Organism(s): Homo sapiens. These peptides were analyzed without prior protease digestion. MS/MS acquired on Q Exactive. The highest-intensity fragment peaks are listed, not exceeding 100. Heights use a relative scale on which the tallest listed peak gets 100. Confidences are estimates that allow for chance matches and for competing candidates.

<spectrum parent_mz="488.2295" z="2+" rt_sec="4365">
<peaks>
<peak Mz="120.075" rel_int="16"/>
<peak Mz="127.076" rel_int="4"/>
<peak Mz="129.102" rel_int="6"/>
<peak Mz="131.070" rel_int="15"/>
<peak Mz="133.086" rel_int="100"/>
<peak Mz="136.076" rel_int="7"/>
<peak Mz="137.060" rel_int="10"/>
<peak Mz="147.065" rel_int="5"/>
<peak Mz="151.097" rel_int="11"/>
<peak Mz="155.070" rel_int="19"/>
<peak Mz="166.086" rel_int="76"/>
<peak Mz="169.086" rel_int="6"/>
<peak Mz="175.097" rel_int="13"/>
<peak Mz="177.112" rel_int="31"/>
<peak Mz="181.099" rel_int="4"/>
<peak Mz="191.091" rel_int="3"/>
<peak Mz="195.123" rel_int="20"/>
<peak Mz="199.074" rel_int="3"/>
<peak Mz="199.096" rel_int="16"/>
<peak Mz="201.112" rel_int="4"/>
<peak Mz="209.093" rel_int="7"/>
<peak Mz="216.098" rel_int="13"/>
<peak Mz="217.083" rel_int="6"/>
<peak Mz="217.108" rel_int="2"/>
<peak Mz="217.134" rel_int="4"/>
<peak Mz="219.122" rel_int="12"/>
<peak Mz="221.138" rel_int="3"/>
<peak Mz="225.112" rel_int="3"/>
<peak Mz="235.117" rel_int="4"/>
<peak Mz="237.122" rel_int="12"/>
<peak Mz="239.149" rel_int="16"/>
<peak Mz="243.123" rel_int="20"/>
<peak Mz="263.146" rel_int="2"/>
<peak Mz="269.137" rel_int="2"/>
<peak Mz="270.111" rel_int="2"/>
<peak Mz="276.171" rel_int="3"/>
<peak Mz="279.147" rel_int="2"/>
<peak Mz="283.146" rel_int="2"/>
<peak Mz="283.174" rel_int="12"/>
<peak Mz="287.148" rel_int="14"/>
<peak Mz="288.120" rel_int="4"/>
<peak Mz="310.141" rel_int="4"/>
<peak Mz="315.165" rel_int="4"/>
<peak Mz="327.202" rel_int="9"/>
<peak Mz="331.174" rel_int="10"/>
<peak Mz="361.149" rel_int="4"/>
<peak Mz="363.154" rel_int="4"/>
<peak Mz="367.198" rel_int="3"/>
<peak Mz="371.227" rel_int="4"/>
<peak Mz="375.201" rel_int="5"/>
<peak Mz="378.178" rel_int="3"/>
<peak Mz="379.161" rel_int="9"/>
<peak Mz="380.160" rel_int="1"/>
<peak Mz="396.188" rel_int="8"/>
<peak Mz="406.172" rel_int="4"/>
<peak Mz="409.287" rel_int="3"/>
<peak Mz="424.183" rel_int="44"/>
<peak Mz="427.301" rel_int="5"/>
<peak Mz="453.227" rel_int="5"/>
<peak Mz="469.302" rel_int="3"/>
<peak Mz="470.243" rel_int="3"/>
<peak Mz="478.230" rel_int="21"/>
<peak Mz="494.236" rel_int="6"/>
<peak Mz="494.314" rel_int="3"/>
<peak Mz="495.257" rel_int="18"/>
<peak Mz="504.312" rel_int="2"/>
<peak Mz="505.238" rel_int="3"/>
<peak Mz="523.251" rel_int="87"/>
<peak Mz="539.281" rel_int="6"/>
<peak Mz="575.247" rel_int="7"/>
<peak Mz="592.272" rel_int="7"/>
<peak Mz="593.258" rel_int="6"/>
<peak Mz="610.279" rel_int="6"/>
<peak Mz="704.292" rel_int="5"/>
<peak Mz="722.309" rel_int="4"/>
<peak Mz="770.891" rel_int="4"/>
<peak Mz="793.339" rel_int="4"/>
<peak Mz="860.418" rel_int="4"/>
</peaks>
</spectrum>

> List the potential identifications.
[-17.0265]-QPTNVSEAF
Certainty: 99%
Lower-ranked matches: none

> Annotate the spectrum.
y1 166.09
y2 237.12
b2 209.09
b3 310.14
b4 424.18
b5 523.25
b6 610.28
b4-H2O 406.17
b5-H2O 505.24
b6-H2O 592.27
b6-NH3 593.26
b7-NH3 722.31
b8-NH3 793.34
a2 181.10
a4 396.19
a5 495.26
internal-SEA 288.12
internal-TNV 315.17

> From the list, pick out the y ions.
y1 and y2.